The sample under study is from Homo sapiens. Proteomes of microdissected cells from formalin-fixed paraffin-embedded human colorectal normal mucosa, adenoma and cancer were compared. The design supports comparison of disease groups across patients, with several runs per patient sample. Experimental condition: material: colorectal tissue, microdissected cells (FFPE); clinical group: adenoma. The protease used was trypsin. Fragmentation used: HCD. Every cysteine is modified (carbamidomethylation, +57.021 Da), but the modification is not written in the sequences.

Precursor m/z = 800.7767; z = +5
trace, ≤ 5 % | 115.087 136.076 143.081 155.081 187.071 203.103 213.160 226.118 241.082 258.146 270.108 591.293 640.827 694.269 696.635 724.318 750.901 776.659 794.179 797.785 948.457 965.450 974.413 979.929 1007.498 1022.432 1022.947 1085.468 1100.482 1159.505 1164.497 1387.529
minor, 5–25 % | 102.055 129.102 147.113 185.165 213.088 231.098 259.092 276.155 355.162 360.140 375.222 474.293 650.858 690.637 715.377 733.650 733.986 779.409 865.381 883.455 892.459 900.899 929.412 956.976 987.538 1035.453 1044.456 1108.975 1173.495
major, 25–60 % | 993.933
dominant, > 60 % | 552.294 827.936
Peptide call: AAGDNREMEQGVREADAGETEEPGAEGAGKGEEVVVVEK 90%
Formula: C162H263N49O67S | Error: +1.8 ppm | Matched intensity: 84% | Cleavages seen: 17 of 38 | From protein: Apolipoprotein B receptor (APOBR, Q0VD83) | Position in protein: 217-255 | Taxon: Homo sapiens | Precursor neutral mass: 3998.847 Da
Labelled peaks: 827.94 [y17^2+]; 552.29 [y17^3+]; 993.93 [b19^2+]; 929.41 [b18^2+]; 865.38 [b16^2+]; 1173.50 [b22^2+]; 1035.45 [b20-H2O^2+]; 102.06 [imm. E]; 1108.98 [b21^2+]; 1044.46 [b20^2+]; 900.90 [b17^2+]; 779.41 [y16^2+]; 231.10 [int ET]; 883.46 [y18-H2O^2+]; 892.46 [y18^2+]; 650.86 [y13^2+]; 375.22 [y3]; 987.54 [y9]; 715.38 [y14^2+]; 147.11 [y1]; 956.98 [y19^2+]; 129.10 [y1-H2O]; 276.16 [y2]; 360.14 [int ETE]; 474.29 [y4]; 259.09 [int EE]; 355.16 [int EPGA]; 213.09 [int ET-H2O]; 1007.50 [y20^2+]; 696.64 [b20^3+]; 203.10 [int ET-CO]; 226.12 [int PGA]; 258.15 [y2-H2O]; 241.08 [int EE-H2O]; 187.07 [int AD]; 1164.50 [b22-H2O^2+]; 750.90 [y15^2+]; 155.08 [int PG]; 115.09 [a2]; 143.08 [b2]; 948.46 [y19-NH3^2+]